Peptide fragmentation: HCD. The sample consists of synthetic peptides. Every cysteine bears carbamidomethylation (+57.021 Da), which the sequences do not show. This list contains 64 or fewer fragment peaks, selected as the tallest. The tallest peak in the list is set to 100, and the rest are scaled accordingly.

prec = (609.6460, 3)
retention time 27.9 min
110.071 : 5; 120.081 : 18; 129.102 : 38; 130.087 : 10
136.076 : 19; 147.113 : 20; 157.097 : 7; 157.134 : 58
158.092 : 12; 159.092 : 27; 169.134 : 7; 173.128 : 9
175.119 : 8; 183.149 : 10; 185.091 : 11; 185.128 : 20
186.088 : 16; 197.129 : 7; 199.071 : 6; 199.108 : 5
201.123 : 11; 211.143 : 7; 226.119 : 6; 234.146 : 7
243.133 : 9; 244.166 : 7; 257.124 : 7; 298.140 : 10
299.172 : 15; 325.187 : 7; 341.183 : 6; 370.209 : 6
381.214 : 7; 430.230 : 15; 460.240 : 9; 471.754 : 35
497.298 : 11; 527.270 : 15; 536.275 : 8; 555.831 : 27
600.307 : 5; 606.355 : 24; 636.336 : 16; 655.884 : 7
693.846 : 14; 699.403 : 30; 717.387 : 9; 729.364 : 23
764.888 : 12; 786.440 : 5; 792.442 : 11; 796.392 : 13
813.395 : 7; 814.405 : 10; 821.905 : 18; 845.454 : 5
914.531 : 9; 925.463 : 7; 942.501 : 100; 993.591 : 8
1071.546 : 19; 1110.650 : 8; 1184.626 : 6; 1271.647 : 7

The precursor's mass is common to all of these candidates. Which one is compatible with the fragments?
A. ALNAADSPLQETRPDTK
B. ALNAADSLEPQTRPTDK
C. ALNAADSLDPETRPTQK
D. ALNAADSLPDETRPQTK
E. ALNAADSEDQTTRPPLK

B; ALNAADSLEPQTRPTDK. b and y ions that find a matching peak: 13 for A, 18 for B, 14 for C, 14 for D and 11 for E.

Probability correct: 99%
Ion assignments: y8 = 942.50, a2 = 157.13, y1-H2O = 129.10, y8 2+ = 471.75, y13 2+ = 729.36, b2 = 185.13, y1 = 147.11, y9 = 1071.55, y15 2+ = 821.91, y11 2+ = 636.34, int NA = 186.09, b3 = 299.17, y9-H2O 2+ = 527.27, y12 2+ = 693.85, int NA-CO = 158.09, y14 2+ = 764.89, int SL = 201.12, y1-NH3 = 130.09, y6 = 717.39, int LE = 243.13, int SL-CO = 173.13, y4 = 460.24, y9 2+ = 536.28, int NAA = 257.12, y15-NH3 2+ = 813.40, y11 = 1271.65, int PQ = 226.12, b4 = 370.21, y10 = 1184.63, y7 = 845.45, int PT = 199.11